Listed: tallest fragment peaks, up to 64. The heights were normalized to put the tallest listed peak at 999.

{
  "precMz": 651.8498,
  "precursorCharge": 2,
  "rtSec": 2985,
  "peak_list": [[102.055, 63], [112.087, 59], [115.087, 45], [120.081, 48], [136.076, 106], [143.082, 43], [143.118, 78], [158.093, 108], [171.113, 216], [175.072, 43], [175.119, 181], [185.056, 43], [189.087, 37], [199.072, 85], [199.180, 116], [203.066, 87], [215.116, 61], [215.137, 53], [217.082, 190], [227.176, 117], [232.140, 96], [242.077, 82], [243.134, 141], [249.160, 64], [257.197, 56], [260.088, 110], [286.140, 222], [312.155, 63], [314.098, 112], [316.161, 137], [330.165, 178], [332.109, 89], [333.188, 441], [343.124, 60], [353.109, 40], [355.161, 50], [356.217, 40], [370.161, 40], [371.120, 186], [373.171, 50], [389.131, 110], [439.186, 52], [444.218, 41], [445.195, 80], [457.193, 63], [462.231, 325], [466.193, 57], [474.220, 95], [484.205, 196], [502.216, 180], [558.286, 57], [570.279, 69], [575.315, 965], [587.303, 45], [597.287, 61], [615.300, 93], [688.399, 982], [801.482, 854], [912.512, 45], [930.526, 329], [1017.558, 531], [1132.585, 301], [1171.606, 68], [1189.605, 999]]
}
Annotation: y1 175.119, y2 232.140, y3 333.188, y4 462.231, y5 575.315, y6 688.399, y7 801.482, y8 930.526, y9 1017.558, y10 1132.585, y11 1189.605, b2 171.113, b3 286.140, b4 373.171, b5 502.216, b6 615.300, y1-NH3 158.093, y2-NH3 215.116, y3-NH3 316.161, y4-H2O 444.218, y5-NH3 558.286, y8-H2O 912.512, y11-H2O 1171.606, b4-H2O 355.161, b5-H2O 484.205, b6-H2O 597.287, a2 143.118, a5 474.220, a6 587.303, int(DS-CO) 175.072, int(DS-H2O) 185.056, int(SE-CO) 189.087, int(SE-H2O) 199.072, int(LI-CO) 199.180, int(DS) 203.066, int(EL-CO) 215.137, int(SE) 217.082, int(LI) 227.176, int(GDS-H2O) 242.077, int(EL) 243.134, int(GDS) 260.088, int(SEL-H2O) 312.155, int(DSE-H2O) 314.098, int(SEL) 330.165, int(DSE) 332.109, int(ELI) 356.217, int(GDSE) 389.131, int(DSEL) 445.195, immonium E 102.055, immonium R-NH3 112.087
Proposed sequence: IGDSELILETGR - 99%
PTMs: none | Elemental formula: C55H95N15O21 | Intensity explained: 91% | Cleavages seen: 11 of 11

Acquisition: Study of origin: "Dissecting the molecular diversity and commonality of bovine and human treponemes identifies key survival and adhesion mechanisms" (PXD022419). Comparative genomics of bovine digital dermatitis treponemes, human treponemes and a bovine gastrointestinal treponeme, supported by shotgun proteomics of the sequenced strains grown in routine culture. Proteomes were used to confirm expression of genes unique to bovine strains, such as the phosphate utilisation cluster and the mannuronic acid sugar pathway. Sample conditions: material: cell pellet. Enzymatic digestion was performed using trypsin. Measured on Q Exactive.